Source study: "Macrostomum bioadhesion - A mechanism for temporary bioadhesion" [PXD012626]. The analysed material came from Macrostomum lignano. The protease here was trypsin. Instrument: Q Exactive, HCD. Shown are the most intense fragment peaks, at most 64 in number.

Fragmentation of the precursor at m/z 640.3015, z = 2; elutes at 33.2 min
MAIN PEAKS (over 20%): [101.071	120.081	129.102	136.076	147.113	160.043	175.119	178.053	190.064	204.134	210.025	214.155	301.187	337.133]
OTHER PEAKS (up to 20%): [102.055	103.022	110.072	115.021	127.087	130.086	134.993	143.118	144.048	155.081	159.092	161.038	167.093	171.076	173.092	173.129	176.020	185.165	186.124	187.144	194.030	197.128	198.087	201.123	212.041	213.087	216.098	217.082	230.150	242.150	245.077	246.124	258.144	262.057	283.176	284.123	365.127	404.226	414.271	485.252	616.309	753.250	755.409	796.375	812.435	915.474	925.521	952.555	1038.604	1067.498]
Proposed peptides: {"[+57.0215]-C[+57.0215]FSDGELLPGK": "moderate"}
Peaks accounted for: 147.113: y1 +K, 204.134: y2 +G, 301.187: y3 +P, 414.271: y4 +L, 915.474: y9, 365.127: b2 +[+57.0215]-C[+57.0215]F, 753.250: b6, 129.102: y1-H2O, 130.086: y1-NH3, 186.124: y2-H2O, 283.176: y3-H2O, 190.064: a1, 337.133: a2, 102.055: E immonium, 120.081: F immonium